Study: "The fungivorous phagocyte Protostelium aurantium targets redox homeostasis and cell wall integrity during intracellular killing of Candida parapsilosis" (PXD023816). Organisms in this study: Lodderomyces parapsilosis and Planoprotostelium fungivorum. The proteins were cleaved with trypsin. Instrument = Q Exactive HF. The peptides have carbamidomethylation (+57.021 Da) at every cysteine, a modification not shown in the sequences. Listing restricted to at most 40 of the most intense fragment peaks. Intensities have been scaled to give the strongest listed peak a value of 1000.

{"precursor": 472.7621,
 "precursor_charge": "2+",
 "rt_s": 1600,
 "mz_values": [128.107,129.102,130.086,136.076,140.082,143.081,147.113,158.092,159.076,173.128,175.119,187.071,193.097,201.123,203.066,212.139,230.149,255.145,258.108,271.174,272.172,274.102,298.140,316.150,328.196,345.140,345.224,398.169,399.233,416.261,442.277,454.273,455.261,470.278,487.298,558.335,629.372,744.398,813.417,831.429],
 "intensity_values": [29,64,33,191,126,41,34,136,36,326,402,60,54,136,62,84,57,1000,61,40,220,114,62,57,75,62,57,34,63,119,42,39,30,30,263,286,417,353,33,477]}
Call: ISDAAAAGLR (very high, 99%)
Modified residues: none; Calculated mass: 943.5087 Da; Precursor mass error: +1.0 ppm; Explained intensity: 64%; Cleavages seen: 8 of 9; Species: Planoprotostelium fungivorum; Observed mass: 943.510 Da
Peak annotations: [(143.08, "AA internal"), (158.09, "y1-NH3"), (159.08, "DA-CO internal"), (173.13, "a2"), (175.12, "y1"), (187.07, "DA internal"), (201.12, "b2"), (203.07, "SD internal"), (258.11, "DAA internal"), (271.17, "y2-NH3"), (274.10, "SDA internal"), (298.14, "b3-H2O"), (316.15, "b3"), (328.20, "y3-NH3"), (345.14, "SDAA internal"), (345.22, "y3"), (399.23, "y4-NH3"), (416.26, "y4"), (487.30, "y5"), (558.34, "y6"), (629.37, "y7"), (744.40, "y8"), (813.42, "y9-H2O"), (831.43, "y9")]